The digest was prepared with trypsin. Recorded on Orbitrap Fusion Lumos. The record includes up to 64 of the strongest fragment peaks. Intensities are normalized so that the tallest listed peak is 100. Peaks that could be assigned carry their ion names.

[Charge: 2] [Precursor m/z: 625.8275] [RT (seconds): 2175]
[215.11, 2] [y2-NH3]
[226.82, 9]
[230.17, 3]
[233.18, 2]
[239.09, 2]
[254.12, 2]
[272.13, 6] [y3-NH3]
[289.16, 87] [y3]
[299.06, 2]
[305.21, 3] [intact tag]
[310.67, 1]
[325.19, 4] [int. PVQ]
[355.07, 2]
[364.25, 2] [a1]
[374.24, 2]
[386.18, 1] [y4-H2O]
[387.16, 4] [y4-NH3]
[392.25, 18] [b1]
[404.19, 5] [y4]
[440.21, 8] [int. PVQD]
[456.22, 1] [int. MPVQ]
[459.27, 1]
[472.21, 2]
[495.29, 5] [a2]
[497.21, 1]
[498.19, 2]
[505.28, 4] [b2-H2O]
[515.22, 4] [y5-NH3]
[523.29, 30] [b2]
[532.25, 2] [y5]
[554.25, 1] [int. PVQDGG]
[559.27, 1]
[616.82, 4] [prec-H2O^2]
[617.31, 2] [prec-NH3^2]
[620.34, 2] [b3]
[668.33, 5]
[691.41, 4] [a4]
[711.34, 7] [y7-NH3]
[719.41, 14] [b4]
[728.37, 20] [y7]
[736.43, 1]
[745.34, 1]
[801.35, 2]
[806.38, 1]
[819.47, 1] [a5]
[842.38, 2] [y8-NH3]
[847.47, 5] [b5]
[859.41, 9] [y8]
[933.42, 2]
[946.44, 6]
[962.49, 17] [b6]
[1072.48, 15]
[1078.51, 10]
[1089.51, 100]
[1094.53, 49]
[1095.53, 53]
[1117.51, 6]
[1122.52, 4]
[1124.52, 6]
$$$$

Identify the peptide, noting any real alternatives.
[+304.2071]-SMPVQDGGR - almost certain, 99%